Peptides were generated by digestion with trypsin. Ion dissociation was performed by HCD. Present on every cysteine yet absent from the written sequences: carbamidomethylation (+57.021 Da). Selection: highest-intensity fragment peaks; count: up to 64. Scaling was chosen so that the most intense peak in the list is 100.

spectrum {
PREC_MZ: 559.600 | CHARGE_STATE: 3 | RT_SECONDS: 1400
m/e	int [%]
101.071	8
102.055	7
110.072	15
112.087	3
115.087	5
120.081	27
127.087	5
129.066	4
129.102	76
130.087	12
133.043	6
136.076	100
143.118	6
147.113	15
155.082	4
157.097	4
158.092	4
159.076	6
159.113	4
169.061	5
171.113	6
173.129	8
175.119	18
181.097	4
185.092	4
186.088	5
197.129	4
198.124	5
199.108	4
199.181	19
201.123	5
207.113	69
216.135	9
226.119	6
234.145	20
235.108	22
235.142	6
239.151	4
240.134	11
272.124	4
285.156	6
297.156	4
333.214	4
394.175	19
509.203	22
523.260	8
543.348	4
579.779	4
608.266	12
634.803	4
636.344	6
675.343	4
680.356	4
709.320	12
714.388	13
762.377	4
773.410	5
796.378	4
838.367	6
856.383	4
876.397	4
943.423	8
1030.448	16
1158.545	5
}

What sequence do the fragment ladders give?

Precursor at m/z 559.600 and 3+, hence neutral mass 1675.778 Da.

y series (read from the C-terminus; start 19.018, water plus a proton):
y1 147.113: +128.095 = K
y2 234.145: +87.032 = S
y3 394.175: +160.030 = C(+57.02)
y4 509.203: +115.028 = D
y5 608.266: +99.063 = V
y6 709.320: +101.054 = T
y7 856.383: +147.063 = F
y8 943.423: +87.040 = S
y9 1030.448: +87.025 = S
y10 1158.545: +128.097 = K
What is left from the last y ion to MH+: 518.24 = a gap of unknown composition

That gives {518.24}KSSFTVDCSK; these steps do not settle the rest.

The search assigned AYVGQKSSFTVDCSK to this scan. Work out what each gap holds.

- AYVGQ: calculated 518.249, observed 518.24
Whole peptide: calculated 1675.788 Da, measured 1675.778.

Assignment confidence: 90%
Assigned peaks:
- y1, 147.113
- y2, 234.145
- y3, 394.175
- y4, 509.203
- y5, 608.266
- y6, 709.320
- y7, 856.383
- y8, 943.423
- y9, 1030.448
- y10, 1158.545
- y10++, 579.779
- b2, 235.108
- y1-H2O, 129.102
- y1-NH3, 130.087
- y2-H2O, 216.135
- y7-H2O, 838.367
- y11-H2O++, 634.803
- a2, 207.113
- int(VG), 157.097
- int(GQ-CO), 158.092
- int(TV-CO), 173.129
- int(GQ), 186.088
- int(TV), 201.123
- int(VGQ), 285.156
- immonium Q, 101.071
- immonium F, 120.081
- immonium C(cam), 133.043
- immonium Y, 136.076